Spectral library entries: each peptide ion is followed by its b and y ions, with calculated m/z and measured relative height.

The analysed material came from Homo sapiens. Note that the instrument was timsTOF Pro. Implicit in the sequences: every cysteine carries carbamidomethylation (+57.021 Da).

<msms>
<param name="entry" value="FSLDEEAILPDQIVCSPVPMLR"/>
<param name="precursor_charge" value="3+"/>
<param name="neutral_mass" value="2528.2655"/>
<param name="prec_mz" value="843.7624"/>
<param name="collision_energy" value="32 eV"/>
<mzs>516.296 586.320 712.417 721.304 756.389 792.341 799.449 812.931 905.425 959.480 969.513 1018.509 1058.549 1358.647</mzs>
<intensities>99 93 100 74 49 49 36 71 51 32 31 44 17 43</intensities>
<annotation>"y4" "y10^2" "y6" "b6" "y13^2" "b7" "y7" "y14^2" "b8" "y8" "y17^2" "b9" "y9" "b12"</annotation>
</msms>

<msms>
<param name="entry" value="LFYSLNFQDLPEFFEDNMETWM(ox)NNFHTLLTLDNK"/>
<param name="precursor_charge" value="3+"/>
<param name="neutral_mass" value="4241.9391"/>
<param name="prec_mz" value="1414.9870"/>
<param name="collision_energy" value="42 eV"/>
<mzs>261.156 261.160 376.183 424.223 489.267 511.255 590.314 624.339 658.354 703.398 715.375 738.382 816.483 881.933 885.451 917.530 932.457 996.978 1013.509 1054.589 1062.498 1119.520 1128.536 1177.033 1201.658 1241.554 1241.620 1501.670 1615.726</mzs>
<intensities>100 59 55 85 57 62 59 30 48 63 79 85 59 52 54 15 62 52 67 15 56 73 29 55 36 30 37 6 17</intensities>
<annotation>"y2" "b2" "y3" "b3" "y4" "b4" "y5" "b5" "y11^2" "y6" "y12^2" "b6" "y7" "y14^2" "b7" "y8" "y15^2" "y16^2" "b8" "y9" "y17^2" "y18^2" "b9" "y19^2" "y10" "y20^2" "b10" "y24^2" "y26^2"</annotation>
</msms>

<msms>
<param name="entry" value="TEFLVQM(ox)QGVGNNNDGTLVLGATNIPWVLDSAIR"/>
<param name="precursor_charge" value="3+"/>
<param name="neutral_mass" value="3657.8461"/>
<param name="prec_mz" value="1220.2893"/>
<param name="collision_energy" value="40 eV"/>
<mzs>491.250 528.795 590.318 674.383 756.912 862.988 865.412 1056.584 1149.561 1206.582</mzs>
<intensities>45 80 42 100 71 69 36 50 36 78</intensities>
<annotation>"b4" "y9^2" "b5" "y6" "y14^2" "y16^2" "b7" "y9" "b10" "b11"</annotation>
</msms>

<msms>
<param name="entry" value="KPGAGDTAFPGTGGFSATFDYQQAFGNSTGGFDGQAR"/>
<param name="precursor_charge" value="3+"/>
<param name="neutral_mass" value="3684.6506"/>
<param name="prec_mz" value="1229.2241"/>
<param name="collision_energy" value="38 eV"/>
<mzs>431.236 526.262 546.263 627.310 657.297 693.331 698.347 724.844 750.353 756.845 807.374 810.886 845.415 884.420 902.406 908.422 995.454 1087.495 1109.497 1151.524 1166.518 1187.043 1384.624 1494.663 1512.683</mzs>
<intensities>36 38 38 50 72 49 27 28 69 48 49 60 38 70 51 13 5 63 36 48 100 38 31 60 43</intensities>
<annotation>"y4" "b6" "y5" "b7" "y13^2" "y6" "b8" "b16^2" "y7" "y15^2" "y8" "b18^2" "b9" "b19^2" "y17^2" "y9" "y10" "b22^2" "y11" "b23^2" "y12" "b24^2" "y14" "y29^2" "y15"</annotation>
</msms>

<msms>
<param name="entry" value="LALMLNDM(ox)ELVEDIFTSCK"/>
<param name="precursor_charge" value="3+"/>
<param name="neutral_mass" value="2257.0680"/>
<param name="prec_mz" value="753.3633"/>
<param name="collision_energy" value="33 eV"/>
<mzs>307.143 378.191 394.175 495.223 606.302 642.292 755.376 870.403 918.442 999.445 1037.481 1047.485 1098.514 1160.569 1211.598</mzs>
<intensities>59 99 74 72 85 98 100 51 41 75 62 59 61 40 68</intensities>
<annotation>"y2" "y6^2" "y3" "y4" "y10^2" "y5" "y6" "y7" "b8" "y8" "y17^2" "b9" "y9" "b10" "y10"</annotation>
</msms>

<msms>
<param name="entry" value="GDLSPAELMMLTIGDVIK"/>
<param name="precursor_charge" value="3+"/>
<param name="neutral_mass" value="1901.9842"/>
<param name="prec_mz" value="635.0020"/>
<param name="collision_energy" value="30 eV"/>
<mzs>531.314 745.445 783.388 858.529 914.429 1045.469 1120.610</mzs>
<intensities>52 100 62 40 64 60 36</intensities>
<annotation>"y5" "y7" "b8" "y8" "b9" "b10" "y10"</annotation>
</msms>